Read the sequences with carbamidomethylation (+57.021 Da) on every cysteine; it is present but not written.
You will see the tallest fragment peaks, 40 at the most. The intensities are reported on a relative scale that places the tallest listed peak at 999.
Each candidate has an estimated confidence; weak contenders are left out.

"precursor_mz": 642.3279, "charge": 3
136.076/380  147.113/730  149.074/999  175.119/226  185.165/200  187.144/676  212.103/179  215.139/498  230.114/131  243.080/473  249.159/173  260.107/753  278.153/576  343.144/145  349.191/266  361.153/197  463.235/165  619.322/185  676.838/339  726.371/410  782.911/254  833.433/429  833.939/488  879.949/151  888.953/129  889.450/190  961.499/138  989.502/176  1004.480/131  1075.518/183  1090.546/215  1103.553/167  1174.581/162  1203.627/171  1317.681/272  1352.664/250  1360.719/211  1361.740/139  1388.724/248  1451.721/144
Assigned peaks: 147.113 -> y1 +K, 278.153 -> y2 +M, 349.191 -> y3 +A, 463.235 -> y4 +N, 619.322 -> y10^2, 1352.664 -> y11 +D, 676.838 -> y11^2, 1451.721 -> y12 +V, 726.371 -> y12^2, 782.911 -> y13^2 +L, 833.433 -> y14^2 +T, 260.107 -> b2 +MQ, 361.153 -> b3 +T, 888.953 -> y15-NH3^2, 243.080 -> b2-NH3, 343.144 -> b3-H2O, 187.144 -> internal-TL-CO, 212.103 -> internal-QT-H2O, 215.139 -> internal-TL, 230.114 -> internal-QT, 833.939 -> y14^2 iso1, 889.450 -> y15-NH3^2 iso1
Interpretation: MQTLVDQTRFELNAMK [0.99]
Modified residues: none
Molecular formula: C82H137N23O26S2
Explained intensity: 64%
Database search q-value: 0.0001
Protein match: C1q domain-containing protein (DPMN_192722, A0A9D4BH43)
Residues: 90-105
Organism: Dreissena polymorpha
Measured neutral mass: 1923.962 Da
Residues whose order the peaks leave open: M1-Q2, Q7-L12

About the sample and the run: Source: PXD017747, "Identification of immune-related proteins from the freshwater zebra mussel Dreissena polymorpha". The sample derives from Dreissena polymorpha. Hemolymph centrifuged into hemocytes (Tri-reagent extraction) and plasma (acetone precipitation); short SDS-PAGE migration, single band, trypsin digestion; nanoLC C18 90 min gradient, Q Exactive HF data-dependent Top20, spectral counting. The digest was prepared with trypsin. MS used: Q Exactive HF.